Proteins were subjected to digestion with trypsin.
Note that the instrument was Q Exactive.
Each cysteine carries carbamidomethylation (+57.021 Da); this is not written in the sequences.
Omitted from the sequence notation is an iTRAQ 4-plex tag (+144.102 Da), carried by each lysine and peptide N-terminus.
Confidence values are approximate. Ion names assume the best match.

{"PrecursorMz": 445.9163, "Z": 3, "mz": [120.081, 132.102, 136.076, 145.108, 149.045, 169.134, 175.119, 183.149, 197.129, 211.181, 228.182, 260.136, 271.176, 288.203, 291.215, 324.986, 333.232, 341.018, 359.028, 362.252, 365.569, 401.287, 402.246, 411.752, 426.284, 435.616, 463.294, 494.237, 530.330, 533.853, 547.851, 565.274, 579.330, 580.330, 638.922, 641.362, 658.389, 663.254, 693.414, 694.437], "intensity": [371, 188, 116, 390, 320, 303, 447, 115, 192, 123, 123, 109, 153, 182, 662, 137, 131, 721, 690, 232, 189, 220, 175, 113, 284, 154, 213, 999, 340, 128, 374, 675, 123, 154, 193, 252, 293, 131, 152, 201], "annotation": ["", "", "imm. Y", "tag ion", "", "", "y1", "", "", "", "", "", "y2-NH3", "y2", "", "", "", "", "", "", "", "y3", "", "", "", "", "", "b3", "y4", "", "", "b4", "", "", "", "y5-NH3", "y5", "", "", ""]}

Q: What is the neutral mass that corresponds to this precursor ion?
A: 1334.727 Da, i.e. (m/z − 1.00728) × 3.

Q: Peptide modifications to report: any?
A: The answer is no.

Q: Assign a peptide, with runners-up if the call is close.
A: YADALQEIIR (firm)

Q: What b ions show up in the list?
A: b3 and b4.

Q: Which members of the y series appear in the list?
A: y1, y2, y3, y4 and y5.

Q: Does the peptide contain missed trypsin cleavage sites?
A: Count: 0.